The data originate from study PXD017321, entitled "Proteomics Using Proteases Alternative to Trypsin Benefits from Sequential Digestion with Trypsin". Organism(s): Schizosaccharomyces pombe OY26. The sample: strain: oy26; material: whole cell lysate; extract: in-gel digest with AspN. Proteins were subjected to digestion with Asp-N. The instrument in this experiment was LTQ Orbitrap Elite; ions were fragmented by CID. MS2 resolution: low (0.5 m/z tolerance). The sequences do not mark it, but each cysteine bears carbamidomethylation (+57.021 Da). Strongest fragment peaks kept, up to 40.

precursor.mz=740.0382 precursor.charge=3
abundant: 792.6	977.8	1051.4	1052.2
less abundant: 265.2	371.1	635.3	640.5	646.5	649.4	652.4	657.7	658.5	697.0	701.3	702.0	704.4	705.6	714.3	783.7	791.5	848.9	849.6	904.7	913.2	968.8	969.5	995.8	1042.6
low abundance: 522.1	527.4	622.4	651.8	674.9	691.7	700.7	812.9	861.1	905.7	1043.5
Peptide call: DDSALNERVNEAIGVLQEFV (confidence 90%)
PTMs: none
Monoisotopic mass: 2217.0913 Da
Intensity explained: 67%
Protein: Polyadenylate-binding protein, cytoplasmic and nuclear (pab1, P31209)
Protein's organism: Schizosaccharomyces pombe
Order taken from the database: D1-E11, G14-V15
Assigned peaks: y(2) (265.2), b(4)-H2O (371.1), y(4) (522.1), b(11)^2+ (622.4), y(5) (635.3), b(12)^2+ (657.7), b(13)-H2O^2+ (705.6), b(13)^2+ (714.3), b(15)-H2O^2+ (783.7), y(7) (791.5), b(15)^2+ (792.6), b(16)^2+ (848.9), b(17)^2+ (913.2), b(18)-H2O^2+ (968.8), b(18)^2+ (977.8), b(19)^2+ (1051.4)